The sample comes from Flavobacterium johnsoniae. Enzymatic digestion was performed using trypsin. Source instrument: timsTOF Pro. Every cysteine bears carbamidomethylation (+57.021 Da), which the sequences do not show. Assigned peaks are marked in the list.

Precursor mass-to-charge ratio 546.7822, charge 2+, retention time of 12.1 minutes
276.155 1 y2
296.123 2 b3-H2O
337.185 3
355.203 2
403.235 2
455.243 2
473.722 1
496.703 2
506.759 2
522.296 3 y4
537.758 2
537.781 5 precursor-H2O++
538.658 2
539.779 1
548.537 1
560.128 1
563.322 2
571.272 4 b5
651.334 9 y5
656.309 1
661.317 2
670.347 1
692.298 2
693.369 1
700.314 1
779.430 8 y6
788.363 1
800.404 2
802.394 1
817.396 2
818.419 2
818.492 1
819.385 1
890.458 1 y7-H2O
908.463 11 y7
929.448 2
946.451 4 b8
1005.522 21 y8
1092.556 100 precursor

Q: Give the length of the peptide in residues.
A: Number of residues: 9.

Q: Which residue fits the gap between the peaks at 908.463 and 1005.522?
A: For a gap of 97.059, the match is proline (P), with residue mass 97.053.

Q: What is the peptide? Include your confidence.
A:
1. SPEKEFVEK, probability 99%

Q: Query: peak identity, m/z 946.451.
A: The peak at m/z 946.451 is b8: the first 8 residues (SPEKEFVE), charge 1+.

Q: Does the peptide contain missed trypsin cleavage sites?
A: 1 missed: after K4.